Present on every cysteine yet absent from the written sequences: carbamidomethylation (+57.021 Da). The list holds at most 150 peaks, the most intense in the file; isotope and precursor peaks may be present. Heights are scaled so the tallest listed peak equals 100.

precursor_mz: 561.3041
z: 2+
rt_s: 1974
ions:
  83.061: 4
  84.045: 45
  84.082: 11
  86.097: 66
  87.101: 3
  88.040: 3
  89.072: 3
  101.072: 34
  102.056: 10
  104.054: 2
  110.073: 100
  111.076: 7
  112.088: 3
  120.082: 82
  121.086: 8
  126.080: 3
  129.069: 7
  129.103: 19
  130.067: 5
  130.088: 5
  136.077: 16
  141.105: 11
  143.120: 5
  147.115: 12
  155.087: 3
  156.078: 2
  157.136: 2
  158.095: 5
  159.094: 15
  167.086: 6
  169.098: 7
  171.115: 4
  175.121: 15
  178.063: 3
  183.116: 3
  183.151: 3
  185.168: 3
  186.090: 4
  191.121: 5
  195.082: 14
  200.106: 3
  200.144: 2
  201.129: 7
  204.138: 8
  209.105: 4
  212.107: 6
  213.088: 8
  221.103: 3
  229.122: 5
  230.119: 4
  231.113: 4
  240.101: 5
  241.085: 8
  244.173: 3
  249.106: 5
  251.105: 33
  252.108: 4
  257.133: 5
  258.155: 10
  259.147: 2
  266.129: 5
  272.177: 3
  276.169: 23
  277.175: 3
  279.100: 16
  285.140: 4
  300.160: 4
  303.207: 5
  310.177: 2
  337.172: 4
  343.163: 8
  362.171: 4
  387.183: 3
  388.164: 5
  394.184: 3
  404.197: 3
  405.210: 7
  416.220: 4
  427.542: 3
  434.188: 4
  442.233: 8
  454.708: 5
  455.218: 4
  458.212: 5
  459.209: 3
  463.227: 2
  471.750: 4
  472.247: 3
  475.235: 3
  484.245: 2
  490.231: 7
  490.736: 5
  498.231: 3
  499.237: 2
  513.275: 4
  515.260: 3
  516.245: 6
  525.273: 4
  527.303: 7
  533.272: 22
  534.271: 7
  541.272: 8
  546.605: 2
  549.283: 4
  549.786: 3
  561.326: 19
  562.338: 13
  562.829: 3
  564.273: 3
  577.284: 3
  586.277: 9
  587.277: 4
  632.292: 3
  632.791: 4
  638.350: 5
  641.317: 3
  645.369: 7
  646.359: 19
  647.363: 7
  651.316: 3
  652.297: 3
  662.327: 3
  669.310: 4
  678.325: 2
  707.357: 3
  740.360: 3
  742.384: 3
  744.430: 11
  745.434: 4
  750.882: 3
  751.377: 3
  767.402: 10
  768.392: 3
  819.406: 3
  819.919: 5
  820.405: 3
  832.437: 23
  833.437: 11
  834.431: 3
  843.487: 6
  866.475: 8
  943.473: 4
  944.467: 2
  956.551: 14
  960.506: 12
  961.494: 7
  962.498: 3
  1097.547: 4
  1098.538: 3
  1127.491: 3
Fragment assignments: 84.045 is imm. Q-NH3, 84.082 is imm. K-NH3, 88.040 is a1, 101.072 is imm. Q, 129.103 is y1-H2O, 130.088 is y1-NH3, 136.077 is imm. Y, 147.115 is y1, 204.138 is y2, 251.105 is a2, 252.108 is a2 iso1, 279.100 is b2, 303.207 is y3, 645.369 is y6, 744.430 is y7, 745.434 is y7 iso1, 819.406 is b7, 820.405 is b7 iso1, 843.487 is y8
Possible peptides: {"DYVVDQVVGK": "moderate"}

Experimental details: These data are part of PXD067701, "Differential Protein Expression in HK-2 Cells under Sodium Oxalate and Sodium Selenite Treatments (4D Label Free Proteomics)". The sample was obtained from Homo sapiens. The protease used was trypsin. Spectra from Q Exactive, fragmentation method HCD.